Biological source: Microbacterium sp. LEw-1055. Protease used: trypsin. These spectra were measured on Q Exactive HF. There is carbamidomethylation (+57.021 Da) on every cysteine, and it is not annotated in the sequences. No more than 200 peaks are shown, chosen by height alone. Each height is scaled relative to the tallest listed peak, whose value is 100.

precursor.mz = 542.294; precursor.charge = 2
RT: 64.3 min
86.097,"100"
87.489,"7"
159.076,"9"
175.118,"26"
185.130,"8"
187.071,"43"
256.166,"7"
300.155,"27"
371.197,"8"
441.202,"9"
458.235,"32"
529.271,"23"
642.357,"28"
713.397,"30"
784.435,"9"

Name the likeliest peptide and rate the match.
1. DALAALAPADR, probability 99%

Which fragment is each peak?
86.097: L/I immonium
159.076: a2
175.118: y1
185.130: int(AL)
187.071: b2
256.166: int(ALA)
300.155: b3
371.197: b4
441.202: y4-NH3
458.235: y4
529.271: y5
642.357: y6
713.397: y7
784.435: y8

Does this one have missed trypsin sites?
None.